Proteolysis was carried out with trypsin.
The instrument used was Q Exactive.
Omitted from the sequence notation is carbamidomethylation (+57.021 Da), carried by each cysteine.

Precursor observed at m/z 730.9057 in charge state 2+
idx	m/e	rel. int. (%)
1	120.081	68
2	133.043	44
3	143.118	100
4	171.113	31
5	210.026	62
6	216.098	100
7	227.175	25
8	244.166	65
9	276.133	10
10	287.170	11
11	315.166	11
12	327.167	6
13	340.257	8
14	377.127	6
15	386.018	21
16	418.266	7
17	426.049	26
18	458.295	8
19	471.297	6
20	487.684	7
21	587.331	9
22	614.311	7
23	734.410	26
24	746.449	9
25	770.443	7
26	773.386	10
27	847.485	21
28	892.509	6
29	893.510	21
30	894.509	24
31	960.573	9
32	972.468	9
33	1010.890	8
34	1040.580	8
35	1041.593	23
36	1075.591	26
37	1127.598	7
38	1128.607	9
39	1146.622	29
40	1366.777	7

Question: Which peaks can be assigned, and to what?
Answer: 244.166 is y2 +PK, 458.295 is y4 +TL, 587.331 is y5 +E, 734.410 is y6 +F, 847.485 is y7 +L, 960.573 is y8 +L, 1075.591 is y9 +D, 1146.622 is y10 +A, 216.098 is b3 +SGA, 315.166 is b4 +V, 614.311 is b7 +ADL, 287.170 is a4, 143.118 is internal-AV-CO, 171.113 is internal-AV, 227.175 is internal-LL, 120.081 is imm. F

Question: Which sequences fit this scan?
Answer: SGAVADLLFETLPK
Estimated probability: 99%

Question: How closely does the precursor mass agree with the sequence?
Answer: Against the calculated m/z of 730.9034, the error is +3.1 ppm.